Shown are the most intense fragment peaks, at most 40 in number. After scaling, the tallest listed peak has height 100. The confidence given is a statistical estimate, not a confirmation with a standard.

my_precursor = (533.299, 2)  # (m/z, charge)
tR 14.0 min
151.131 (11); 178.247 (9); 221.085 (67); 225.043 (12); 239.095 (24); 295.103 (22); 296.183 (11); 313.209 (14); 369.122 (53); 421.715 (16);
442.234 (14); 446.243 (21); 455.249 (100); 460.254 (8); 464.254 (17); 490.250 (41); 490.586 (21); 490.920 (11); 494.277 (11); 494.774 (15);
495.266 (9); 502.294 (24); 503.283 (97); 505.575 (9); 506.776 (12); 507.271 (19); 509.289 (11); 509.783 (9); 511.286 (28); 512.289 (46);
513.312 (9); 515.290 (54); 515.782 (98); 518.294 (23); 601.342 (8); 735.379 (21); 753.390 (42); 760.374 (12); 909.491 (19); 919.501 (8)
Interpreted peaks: 296.18 b2-NH3, 313.21 b2, 446.24 b8²⁺, 455.25 y8²⁺, 735.38 y7-H2O, 753.39 y7, 909.49 y8
Likeliest peptide: RRSLSAYGR
Match probability: 0.60
Close rivals: anything else (confidence 0.40)
Precursor neutral mass: 1064.583 Da

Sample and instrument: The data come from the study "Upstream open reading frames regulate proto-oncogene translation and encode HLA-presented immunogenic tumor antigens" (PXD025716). The sample under study is from Homo sapiens. Recorded for this sample: material: CD34-enriched hematopoietic progenitor cells from mobilized blood; clinical group: benign (no hematological malignancy); extract: HLA class I peptides (W6/32 immunoaffinity); method: nano-LC-MS/MS, Orbitrap Fusion Lumos, CID, positive. These peptides were analyzed without prior protease digestion. The data were collected using CID fragmentation.